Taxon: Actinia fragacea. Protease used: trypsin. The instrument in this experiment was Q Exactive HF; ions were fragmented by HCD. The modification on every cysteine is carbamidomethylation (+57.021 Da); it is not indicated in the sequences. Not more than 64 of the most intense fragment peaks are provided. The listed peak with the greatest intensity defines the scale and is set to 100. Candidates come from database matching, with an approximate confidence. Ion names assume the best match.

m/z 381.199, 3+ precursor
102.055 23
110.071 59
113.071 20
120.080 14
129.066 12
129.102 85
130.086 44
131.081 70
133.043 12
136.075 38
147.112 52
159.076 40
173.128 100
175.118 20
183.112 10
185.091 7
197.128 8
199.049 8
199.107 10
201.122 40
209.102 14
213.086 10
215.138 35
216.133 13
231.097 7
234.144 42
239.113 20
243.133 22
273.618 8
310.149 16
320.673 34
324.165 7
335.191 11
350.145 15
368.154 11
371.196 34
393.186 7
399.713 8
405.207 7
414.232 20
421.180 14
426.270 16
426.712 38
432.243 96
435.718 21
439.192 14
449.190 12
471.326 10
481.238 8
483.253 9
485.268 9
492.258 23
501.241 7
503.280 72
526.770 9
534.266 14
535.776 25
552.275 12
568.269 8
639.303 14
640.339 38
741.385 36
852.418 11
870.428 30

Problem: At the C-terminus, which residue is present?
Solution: Lysine, written K.

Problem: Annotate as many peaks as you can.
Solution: y1 at 147.112, y2 at 234.144, y3 at 335.191, y4 at 432.243, y5 at 503.280, y6 at 640.339, y6(2+) at 320.673, y7 at 741.385, y7(2+) at 371.196, y8 at 870.428, y8(2+) at 435.718, y9(2+) at 492.258, y10(2+) at 535.776, b2 at 159.076, b6 at 639.303, y1-H2O at 129.102, y1-NH3 at 130.086, y2-H2O at 216.133, y4-H2O at 414.232, y5-H2O at 485.268, y8-H2O at 852.418, y8-H2O(2+) at 426.712, y9-H2O(2+) at 483.253, y10-H2O(2+) at 526.770, a2 at 131.081, internal SL-CO at 173.128, internal SL-H2O at 183.112, internal PT at 199.107, internal SL at 201.122, internal HA at 209.102, internal ET-H2O at 213.086, internal LE-CO at 215.138, internal ET at 231.097, internal TH at 239.113, internal LE at 243.133, internal THA at 310.149, internal ETH-H2O at 350.145, internal ETH at 368.154, internal ETHA at 439.192, internal LETH at 481.238, imm. E at 102.055, imm. H at 110.071

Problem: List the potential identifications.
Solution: ASLETHAPTSK - 0.99

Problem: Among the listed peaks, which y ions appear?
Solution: y1, y2, y3, y4, y5, y6, y7, y8, y9 and y10.